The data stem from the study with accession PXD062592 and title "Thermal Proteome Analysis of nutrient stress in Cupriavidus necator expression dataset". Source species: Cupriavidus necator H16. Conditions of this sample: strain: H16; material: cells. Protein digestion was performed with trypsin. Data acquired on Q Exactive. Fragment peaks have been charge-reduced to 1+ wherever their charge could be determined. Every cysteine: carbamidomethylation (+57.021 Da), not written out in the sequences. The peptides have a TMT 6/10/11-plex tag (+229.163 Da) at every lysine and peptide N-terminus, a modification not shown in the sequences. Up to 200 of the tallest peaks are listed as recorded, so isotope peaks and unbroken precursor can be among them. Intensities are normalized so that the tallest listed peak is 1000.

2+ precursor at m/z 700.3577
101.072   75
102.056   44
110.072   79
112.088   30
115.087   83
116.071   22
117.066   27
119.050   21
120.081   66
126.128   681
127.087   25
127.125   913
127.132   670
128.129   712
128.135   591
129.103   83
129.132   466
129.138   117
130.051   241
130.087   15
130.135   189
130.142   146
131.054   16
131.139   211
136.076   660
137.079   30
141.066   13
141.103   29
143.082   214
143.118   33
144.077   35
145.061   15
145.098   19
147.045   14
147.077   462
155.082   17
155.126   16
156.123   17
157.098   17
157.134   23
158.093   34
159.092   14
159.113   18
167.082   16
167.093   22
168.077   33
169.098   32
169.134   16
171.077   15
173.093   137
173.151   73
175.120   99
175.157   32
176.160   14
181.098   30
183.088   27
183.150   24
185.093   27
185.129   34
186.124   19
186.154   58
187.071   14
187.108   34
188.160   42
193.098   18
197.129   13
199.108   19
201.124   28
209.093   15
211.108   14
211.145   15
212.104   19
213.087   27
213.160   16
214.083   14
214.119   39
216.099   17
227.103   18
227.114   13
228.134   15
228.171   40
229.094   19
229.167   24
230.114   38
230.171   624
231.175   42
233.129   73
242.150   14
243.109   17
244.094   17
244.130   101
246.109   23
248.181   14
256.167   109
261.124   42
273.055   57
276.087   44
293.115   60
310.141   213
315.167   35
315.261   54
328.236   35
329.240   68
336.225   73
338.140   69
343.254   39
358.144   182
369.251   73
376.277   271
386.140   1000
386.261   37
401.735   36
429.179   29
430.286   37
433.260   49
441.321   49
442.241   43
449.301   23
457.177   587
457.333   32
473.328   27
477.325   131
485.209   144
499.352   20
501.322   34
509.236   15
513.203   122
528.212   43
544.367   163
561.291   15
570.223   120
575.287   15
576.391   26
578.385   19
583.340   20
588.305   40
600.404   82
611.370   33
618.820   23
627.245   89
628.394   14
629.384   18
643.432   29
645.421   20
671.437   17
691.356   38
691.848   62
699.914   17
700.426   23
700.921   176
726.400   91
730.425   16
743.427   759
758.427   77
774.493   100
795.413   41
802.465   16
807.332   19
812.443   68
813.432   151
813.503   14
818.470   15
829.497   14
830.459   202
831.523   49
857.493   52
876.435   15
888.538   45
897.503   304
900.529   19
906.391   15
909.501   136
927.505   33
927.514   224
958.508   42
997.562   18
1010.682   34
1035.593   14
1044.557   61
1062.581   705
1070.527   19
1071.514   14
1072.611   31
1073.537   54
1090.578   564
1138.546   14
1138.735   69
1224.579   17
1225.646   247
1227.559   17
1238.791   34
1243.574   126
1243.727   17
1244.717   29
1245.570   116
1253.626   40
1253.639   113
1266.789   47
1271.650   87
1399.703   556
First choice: LREDSPYYQ
Conf.: secure
Mods: only the fixed ones | Calculated monoisotopic mass: 1398.6982 Da | Precursor mass error: +1.9 ppm | Cleavages seen: 8 of 8 | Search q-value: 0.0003 | Neutral mass: 1398.701 Da
Ion assignments: 147.077 (y1+) | 310.141 (y2+) | 343.254 (b1+) | 499.352 (b2+) | 628.394 (b3+) | 743.427 (b4+) | 830.459 (b5+) | 927.514 (b6+) | 1090.578 (b7+) | 1253.639 (b8+) | 293.115 (y2-NH3+) | 611.370 (b3-NH3+) | 726.400 (b4-NH3+) | 812.443 (b5-H2O+) | 813.432 (b5-NH3+) | 909.501 (b6-H2O+) | 315.261 (a1+) | 600.404 (a3+) | 802.465 (a5+) | 1062.581 (a7+) | 1225.646 (a8+) | 691.356 (prec-H2O++) | 691.848 (prec-NH3++) | 1399.703 (prec+) | 101.072 (Imm-Q) | 102.056 (Imm-E) | 112.088 (Imm-R-NH3) | 136.076 (Imm-Y) | 230.171 (intact tag) | 126.128 (reporter ion) | 127.125 (reporter ion) | 127.132 (reporter ion) | 128.129 (reporter ion) | 128.135 (reporter ion) | 129.132 (reporter ion) | 129.138 (reporter ion) | 130.135 (reporter ion) | 130.142 (reporter ion) | 131.139 (reporter ion) | 137.079 (Imm-Y 13C) | 231.175 (intact tag 13C)